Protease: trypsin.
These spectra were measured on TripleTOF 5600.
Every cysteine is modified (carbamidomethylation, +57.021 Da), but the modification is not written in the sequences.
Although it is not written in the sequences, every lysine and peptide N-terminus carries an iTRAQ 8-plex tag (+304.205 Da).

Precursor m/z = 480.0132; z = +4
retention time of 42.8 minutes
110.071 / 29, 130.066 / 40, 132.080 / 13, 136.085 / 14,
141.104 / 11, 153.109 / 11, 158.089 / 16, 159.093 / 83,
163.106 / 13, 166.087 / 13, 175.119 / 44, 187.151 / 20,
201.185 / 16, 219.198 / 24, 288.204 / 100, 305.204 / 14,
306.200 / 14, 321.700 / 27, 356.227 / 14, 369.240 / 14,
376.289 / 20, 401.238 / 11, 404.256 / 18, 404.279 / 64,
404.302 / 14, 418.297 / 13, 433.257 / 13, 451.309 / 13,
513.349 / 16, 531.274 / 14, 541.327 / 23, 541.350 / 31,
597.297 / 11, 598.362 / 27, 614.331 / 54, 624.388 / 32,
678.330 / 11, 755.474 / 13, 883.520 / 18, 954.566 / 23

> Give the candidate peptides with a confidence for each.
VHTLQAWVM(+15.99)QDIR
ID confidence: secure, 99%

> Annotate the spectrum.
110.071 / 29 H immonium, 130.066 / 40 ?, 132.080 / 13 ?, 136.085 / 14 ?,
141.104 / 11 ?, 153.109 / 11 ?, 158.089 / 16 ?, 159.093 / 83 W immonium,
163.106 / 13 ?, 166.087 / 13 ?, 175.119 / 44 y1, 187.151 / 20 ?,
201.185 / 16 ?, 219.198 / 24 ?, 288.204 / 100 y2, 305.204 / 14 ?,
306.200 / 14 ?, 321.700 / 27 b3(2+), 356.227 / 14 ?, 369.240 / 14 b4-H2O(2+),
376.289 / 20 a1, 401.238 / 11 ?, 404.256 / 18 ?, 404.279 / 64 b1,
404.302 / 14 ?, 418.297 / 13 ?, 433.257 / 13 b5-H2O(2+), 451.309 / 13 ?,
513.349 / 16 a2, 531.274 / 14 ?, 541.327 / 23 ?, 541.350 / 31 b2,
597.297 / 11 ?, 598.362 / 27 ?, 614.331 / 54 y5-CH4SO, 624.388 / 32 b3-H2O,
678.330 / 11 y5, 755.474 / 13 b4, 883.520 / 18 b5, 954.566 / 23 b6

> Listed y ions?
y1, y2 and y5.

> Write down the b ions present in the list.
b1, b2, b3, b4, b5 and b6.

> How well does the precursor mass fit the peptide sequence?
Error in ppm: -0.4 (calculated m/z 480.0134).

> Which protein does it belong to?
ADP-ribosyl cyclase/cyclic ADP-ribose hydrolase 1 (CD38, A0ABI7YHT3), residues 242 to 254.